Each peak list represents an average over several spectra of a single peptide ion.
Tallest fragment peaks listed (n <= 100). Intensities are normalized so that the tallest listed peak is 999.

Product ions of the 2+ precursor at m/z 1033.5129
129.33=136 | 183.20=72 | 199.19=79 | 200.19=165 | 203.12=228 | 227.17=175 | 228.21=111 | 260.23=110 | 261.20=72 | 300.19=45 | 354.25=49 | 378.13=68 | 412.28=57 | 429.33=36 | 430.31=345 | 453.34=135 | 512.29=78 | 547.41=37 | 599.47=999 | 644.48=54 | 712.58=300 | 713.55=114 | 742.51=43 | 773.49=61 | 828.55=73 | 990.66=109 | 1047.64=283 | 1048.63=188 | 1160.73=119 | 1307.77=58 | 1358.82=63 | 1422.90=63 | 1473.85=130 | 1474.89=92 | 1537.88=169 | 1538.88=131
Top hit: MVQAVDDM[Oxidation]LGYDIPELLK [0.99]
Molecular formula: C91H148N20O30S2
Calculated monoisotopic mass: 2065.0112 Da
Intensity explained: 71%
Bond coverage: 10 of 17
Order taken from the database: M1-A4, Y11-D12, P14-L16, L17-K18
Identified fragments:
260.23: y2 +LK
599.47: y5 +PEL
712.58: y6 +I
990.66: y8 +YD
1047.64: y9 +G
1160.73: y10 +L
1307.77: y11 +M[Oxidation]
1422.90: y12 +D
1537.88: y13 +D
430.31: b4
644.48: b6 +VD
129.33: y1-H2O
412.28: b4-H2O
512.29: b5-NH3
742.51: b7-NH3
203.12: a2
713.55: y6 13C
1048.63: y9 13C
1538.88: y13 13C

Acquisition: The sample was sourced from Zea mays. Fragmentation was carried out by HCD. Low-resolution MS/MS; allow 0.5 m/z on fragment masses.